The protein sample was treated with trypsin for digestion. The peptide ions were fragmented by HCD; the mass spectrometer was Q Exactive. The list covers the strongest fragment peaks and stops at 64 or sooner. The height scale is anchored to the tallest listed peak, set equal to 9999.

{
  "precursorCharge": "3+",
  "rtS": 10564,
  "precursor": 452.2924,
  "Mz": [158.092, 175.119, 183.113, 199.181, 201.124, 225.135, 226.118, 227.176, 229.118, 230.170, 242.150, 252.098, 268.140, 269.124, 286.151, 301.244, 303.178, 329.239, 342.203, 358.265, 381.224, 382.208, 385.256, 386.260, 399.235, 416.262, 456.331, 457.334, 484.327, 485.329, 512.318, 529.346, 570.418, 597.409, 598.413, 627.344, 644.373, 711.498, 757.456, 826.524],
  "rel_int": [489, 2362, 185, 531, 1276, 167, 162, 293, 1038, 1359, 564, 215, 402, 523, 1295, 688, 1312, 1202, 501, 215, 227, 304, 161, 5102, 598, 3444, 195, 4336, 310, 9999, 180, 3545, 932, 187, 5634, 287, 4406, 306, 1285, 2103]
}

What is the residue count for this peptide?
10 residues in total.

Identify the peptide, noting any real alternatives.
(tmt)-VGVLLDILQR
Assignment confidence: firm

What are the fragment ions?
485.33 b3; 598.41 b4; 386.26 b2; 644.37 y5; 457.33 a3; 529.35 y4; 416.26 y3; 175.12 y1; 826.52 b6; 230.17 whole tag; 303.18 y2; 286.15 y2-NH3; 757.46 y6; 201.12 int. LD-CO; 329.24 b1; 229.12 int. LD; 570.42 a4; 301.24 a1; 399.24 y3-NH3; 242.15 int. LQ; 199.18 int. LL-CO; 342.20 int. LLD; 158.09 y1-NH3; 711.50 b5; 227.18 int. LL; 627.34 y5-NH3; 358.27 a2; 512.32 y4-NH3

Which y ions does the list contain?
y1, y2, y3, y4, y5 and y6.

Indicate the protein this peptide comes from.
Caspase recruitment domain-containing protein 9 (CARD9, Q9H257), residues 61 to 70.